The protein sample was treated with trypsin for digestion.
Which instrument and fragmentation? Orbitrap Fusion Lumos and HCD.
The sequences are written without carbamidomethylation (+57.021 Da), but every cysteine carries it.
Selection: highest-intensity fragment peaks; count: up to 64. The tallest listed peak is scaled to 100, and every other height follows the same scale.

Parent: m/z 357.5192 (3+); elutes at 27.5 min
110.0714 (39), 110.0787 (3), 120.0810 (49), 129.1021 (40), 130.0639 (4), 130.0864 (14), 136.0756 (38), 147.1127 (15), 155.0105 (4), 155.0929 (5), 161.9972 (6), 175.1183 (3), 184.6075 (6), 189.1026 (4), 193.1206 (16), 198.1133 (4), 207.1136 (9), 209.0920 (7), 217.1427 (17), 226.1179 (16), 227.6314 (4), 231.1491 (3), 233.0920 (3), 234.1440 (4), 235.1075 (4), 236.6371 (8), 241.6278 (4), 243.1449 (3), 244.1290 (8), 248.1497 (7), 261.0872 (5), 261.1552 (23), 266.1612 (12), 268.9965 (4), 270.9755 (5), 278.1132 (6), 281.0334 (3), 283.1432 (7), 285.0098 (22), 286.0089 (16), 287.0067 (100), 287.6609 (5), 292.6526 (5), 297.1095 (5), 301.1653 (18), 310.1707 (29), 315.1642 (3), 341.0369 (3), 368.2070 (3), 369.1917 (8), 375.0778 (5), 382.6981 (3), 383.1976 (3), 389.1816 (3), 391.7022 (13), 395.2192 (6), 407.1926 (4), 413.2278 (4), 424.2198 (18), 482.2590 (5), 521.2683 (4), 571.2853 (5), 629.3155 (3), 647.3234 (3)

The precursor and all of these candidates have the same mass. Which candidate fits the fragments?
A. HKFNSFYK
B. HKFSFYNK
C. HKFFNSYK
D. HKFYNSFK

Select B (HKFSFYNK).

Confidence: secure, 99%
Peaks accounted for: 110.0714 immonium H, 120.0810 immonium F, 129.1021 y1-H2O, 130.0864 y1-NH3, 136.0756 immonium Y, 147.1127 y1, 198.1133 b3-H2O^2+, 241.6278 b4-H2O^2+, 243.1449 y2-H2O, 244.1290 y2-NH3, 248.1497 b2-H2O, 261.1552 y2, 266.1612 b2, 315.1642 b5-H2O^2+, 395.2192 b3-H2O, 407.1926 y3-NH3, 413.2278 b3, 424.2198 y3, 571.2853 y4, 629.3155 b5-H2O, 647.3234 b5